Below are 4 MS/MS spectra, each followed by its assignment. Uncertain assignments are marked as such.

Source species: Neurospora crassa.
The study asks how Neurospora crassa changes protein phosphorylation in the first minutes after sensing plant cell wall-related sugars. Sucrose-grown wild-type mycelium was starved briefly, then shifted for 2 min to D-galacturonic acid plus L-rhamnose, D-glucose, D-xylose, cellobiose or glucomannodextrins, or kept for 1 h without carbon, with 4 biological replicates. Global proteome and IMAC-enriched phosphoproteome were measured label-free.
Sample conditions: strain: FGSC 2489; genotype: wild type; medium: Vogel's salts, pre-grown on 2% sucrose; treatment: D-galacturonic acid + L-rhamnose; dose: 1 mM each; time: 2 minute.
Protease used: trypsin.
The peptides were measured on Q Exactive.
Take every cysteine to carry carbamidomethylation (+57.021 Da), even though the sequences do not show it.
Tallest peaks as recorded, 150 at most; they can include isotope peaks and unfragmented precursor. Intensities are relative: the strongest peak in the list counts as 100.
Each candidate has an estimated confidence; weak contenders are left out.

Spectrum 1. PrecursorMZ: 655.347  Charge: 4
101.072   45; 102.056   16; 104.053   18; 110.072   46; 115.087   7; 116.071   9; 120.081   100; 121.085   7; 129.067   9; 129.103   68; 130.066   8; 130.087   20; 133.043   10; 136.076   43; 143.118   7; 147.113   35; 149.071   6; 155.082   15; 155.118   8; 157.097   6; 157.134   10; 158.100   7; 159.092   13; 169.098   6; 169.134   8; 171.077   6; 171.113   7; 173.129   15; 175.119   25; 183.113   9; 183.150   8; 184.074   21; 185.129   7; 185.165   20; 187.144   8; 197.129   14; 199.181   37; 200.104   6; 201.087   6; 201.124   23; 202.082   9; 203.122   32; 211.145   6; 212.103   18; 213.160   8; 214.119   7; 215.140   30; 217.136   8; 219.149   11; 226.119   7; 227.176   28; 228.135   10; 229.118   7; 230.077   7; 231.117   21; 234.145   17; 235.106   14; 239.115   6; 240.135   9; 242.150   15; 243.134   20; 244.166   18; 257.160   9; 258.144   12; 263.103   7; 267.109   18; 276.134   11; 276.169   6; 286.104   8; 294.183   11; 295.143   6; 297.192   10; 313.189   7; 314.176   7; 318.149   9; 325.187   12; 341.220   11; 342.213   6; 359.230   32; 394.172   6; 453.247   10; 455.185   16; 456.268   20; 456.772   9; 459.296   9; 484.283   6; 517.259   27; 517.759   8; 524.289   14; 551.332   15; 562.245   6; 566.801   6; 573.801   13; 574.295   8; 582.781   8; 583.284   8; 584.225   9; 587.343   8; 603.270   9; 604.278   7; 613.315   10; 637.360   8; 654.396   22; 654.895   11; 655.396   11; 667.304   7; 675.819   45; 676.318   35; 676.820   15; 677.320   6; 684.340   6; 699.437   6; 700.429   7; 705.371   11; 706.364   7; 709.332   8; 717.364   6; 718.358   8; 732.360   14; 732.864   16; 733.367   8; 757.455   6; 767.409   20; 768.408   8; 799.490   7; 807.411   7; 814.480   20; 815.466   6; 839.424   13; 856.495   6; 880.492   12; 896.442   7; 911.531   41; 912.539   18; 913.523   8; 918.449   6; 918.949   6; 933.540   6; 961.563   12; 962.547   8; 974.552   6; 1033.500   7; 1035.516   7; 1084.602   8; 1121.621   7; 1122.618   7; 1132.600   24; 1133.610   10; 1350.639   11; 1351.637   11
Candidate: WMHEPDRIVGELLQ(deam)PGGLQALQK picked at isotope +2 (50%); or WMHEPDRIVGELLQPGGLQALQK picked at isotope +3 (40%)
Deamidation and a 13C precursor both add about 1 Da.
Labelled peaks, taking the likeliest candidate:
101.072 → imm(Q)
102.056 → imm(E)
104.053 → imm(M)
110.072 → imm(H)
129.103 → y1-H2O
130.087 → y1-NH3
147.113 → y1
159.092 → imm(W)
212.103 → internal PGG
228.135 → internal GGL
257.160 → y2-H2O
258.144 → y2-NH3
294.183 → y5²⁺
313.189 → internal LQA
325.187 → internal PGGL
342.213 → y6-NH3²⁺
453.247 → internal PGGLQ
455.185 → b3
456.268 → y9²⁺
456.772 → y9²⁺ 13C
459.296 → y4
582.781 → b9²⁺
583.284 → b9²⁺ 13C
584.225 → b4
587.343 → y5
667.304 → b11-NH3²⁺
675.819 → b11²⁺
676.318 → b11²⁺ 13C
676.820 → b11²⁺ 13C2
677.320 → b11²⁺ 13C3
700.429 → y6
732.360 → b12²⁺
732.864 → b12²⁺ 13C
733.367 → b12²⁺ 13C2
757.455 → y7
814.480 → y8
911.531 → y9
912.539 → y9 13C
1350.639 → b11
1351.637 → b11 13C

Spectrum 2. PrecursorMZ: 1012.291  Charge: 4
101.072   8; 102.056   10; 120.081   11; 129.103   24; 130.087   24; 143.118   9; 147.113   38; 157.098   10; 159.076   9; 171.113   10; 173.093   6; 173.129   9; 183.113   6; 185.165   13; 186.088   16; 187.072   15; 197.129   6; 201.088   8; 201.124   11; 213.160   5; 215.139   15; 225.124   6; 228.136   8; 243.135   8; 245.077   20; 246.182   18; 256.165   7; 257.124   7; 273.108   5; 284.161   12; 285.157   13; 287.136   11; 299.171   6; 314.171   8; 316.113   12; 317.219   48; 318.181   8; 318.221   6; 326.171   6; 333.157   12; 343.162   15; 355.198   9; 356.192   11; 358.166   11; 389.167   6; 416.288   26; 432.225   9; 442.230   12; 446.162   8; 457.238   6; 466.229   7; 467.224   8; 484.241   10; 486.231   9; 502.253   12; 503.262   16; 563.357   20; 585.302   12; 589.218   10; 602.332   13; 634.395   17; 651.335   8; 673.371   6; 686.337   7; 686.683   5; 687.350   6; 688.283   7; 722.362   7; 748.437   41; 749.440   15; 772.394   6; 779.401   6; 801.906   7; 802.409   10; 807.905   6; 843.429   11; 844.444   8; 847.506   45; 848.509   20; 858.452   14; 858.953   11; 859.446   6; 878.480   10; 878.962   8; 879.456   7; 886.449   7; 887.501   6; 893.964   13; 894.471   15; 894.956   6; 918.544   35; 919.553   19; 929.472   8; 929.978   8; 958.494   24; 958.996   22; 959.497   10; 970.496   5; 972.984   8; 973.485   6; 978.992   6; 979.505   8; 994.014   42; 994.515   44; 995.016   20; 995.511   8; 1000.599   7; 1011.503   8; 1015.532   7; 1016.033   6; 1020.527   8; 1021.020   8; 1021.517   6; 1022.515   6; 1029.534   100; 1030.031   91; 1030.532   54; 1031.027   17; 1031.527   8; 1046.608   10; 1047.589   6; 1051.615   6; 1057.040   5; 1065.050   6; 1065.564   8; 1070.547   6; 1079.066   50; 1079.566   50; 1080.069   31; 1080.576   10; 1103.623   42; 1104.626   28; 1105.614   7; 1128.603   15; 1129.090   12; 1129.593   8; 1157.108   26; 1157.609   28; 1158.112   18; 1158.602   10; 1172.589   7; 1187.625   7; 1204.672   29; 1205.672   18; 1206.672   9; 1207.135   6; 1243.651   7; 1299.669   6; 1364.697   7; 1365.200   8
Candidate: LSTAEIEAALIEHHSIAEAAVVGVADELTGQAVNAFVAVK picked at isotope +2 (99%)
Calculated monoisotopic mass: 4043.1215 Da | Bonds covered: 24 of 39 | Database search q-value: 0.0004
Labelled peaks:
101.072 → imm(Q)
102.056 → imm(E)
120.081 → imm(F)
129.103 → y1-H2O
130.087 → y1-NH3
143.118 → internal AV-CO
147.113 → y1
157.098 → internal VG
159.076 → internal TG
171.113 → internal AV
173.093 → internal TA
173.129 → a2
183.113 → b2-H2O
186.088 → internal GQ
187.072 → internal AD
197.129 → internal LT-H2O
201.088 → internal AE
201.124 → b2
215.139 → internal LT
225.124 → internal EI-H2O
228.136 → internal GVA
243.135 → internal EI
245.077 → internal DE
246.182 → y2
256.165 → internal AAL
257.124 → internal GQA
284.161 → b3-H2O
285.157 → internal AVN
287.136 → internal TGQ
299.171 → internal QAV
314.171 → internal AEI
316.113 → internal ADE
317.219 → y3
318.181 → internal AFV
318.221 → y3 13C
333.157 → internal NAF
343.162 → internal AEAA
355.198 → b4-H2O
356.192 → internal GQAV
389.167 → internal STAE
416.288 → y4
432.225 → internal VNAF
484.241 → b5-H2O
502.253 → b5
563.357 → y5
634.395 → y6
748.437 → y7
749.440 → y7 13C
801.906 → b15²⁺
802.409 → b15²⁺ 13C
847.506 → y8
848.509 → y8 13C
858.452 → b16²⁺
858.953 → b16²⁺ 13C
886.449 → b9
918.544 → y9
919.553 → y9 13C
958.494 → b18²⁺
958.996 → b18²⁺ 13C
959.497 → b18²⁺ 13C2
994.014 → b19²⁺
994.515 → b19²⁺ 13C
995.016 → b19²⁺ 13C2
995.511 → b19²⁺ 13C3
1020.527 → b20-H2O²⁺
1021.020 → b20-H2O²⁺ 13C
1021.517 → b20-H2O²⁺ 13C2
1029.534 → b20²⁺
1030.031 → b20²⁺ 13C
1030.532 → b20²⁺ 13C2
1031.027 → b20²⁺ 13C3
1046.608 → y10
1079.066 → b21²⁺
1079.566 → b21²⁺ 13C
1080.069 → b21²⁺ 13C2
1080.576 → b21²⁺ 13C3
1103.623 → y11
1104.626 → y11 13C
1128.603 → b22²⁺
1157.108 → b23²⁺
1157.609 → b23²⁺ 13C
1158.112 → b23²⁺ 13C2
1204.672 → y12
1205.672 → y12 13C
1206.672 → y12 13C2
1299.669 → b26²⁺

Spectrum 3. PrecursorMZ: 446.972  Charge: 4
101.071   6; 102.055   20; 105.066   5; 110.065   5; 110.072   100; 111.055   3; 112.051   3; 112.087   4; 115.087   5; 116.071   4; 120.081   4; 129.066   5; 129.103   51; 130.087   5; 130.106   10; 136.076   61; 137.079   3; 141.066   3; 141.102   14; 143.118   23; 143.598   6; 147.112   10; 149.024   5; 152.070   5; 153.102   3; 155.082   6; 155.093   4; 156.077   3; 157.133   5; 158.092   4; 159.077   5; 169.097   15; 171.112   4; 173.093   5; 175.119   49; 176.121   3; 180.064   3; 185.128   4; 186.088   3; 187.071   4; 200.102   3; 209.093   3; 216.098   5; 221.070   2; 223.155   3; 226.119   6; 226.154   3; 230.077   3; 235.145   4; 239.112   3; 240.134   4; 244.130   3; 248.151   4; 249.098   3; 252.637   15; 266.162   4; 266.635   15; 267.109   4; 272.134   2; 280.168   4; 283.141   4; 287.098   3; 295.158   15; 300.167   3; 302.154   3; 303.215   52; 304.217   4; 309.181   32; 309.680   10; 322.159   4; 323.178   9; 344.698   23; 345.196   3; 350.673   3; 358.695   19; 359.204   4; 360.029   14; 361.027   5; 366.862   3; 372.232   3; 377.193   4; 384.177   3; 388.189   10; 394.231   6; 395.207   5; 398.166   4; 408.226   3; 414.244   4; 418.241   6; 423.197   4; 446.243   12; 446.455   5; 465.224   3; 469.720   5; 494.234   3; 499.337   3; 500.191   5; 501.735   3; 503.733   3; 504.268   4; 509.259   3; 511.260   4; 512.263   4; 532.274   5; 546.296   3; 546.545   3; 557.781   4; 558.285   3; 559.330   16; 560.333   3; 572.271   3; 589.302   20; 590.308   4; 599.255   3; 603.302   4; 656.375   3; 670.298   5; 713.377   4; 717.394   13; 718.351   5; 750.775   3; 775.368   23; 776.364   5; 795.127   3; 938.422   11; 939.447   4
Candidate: SQM(ox)HVAPANDGTGAQKR picked at isotope +1 (95%)
Calculated monoisotopic mass: 1782.8431 Da | Bonds covered: 9 of 16 | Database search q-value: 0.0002
Labelled peaks:
101.071 → imm(Q)
110.072 → imm(H)
112.087 → imm(R-NH3)
143.598 → y2-NH3²⁺
158.092 → y1-NH3
175.119 → y1
176.121 → y1 13C
216.098 → b2
240.134 → internal APA
280.168 → y5²⁺
283.141 → internal PAN
287.098 → internal NDG
303.215 → y2
304.217 → y2 13C
359.204 → y7²⁺
384.177 → b7²⁺
398.166 → internal PAND
414.244 → y3-NH3
465.224 → y9-NH3²⁺
500.191 → b4
509.259 → y10²⁺
557.781 → y11²⁺
558.285 → y11²⁺ 13C
559.330 → y5
560.333 → y5 13C
599.255 → b5
670.298 → b6
717.394 → y7

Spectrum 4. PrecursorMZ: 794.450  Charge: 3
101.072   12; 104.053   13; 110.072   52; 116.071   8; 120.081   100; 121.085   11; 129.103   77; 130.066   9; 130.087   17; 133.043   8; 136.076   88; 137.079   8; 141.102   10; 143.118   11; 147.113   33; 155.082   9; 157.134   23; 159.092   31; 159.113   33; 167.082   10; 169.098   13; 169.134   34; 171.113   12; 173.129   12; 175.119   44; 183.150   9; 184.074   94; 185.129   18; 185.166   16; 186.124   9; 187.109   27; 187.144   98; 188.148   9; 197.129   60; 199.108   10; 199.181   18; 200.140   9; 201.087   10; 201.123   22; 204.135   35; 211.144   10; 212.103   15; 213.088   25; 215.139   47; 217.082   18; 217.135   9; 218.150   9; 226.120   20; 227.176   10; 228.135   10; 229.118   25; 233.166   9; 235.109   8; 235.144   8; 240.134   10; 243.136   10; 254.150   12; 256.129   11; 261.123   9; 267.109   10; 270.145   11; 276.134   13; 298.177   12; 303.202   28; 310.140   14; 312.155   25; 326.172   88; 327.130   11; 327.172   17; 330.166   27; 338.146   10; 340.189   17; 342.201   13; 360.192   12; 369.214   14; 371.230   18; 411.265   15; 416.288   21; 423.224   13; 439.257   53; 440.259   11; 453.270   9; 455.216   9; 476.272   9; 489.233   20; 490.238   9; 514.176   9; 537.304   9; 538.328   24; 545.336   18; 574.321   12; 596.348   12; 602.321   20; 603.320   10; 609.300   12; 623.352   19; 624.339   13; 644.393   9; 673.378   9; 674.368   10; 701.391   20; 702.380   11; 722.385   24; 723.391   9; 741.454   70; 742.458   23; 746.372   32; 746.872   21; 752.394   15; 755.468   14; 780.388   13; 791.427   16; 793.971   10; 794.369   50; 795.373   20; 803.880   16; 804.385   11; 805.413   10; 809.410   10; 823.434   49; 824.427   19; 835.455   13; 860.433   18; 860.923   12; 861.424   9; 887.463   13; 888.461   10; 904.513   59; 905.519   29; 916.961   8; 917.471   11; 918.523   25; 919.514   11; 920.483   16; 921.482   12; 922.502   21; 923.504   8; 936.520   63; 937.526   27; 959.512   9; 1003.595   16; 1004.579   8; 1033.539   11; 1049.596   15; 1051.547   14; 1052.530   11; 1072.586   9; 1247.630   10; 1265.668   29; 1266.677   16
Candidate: no confident match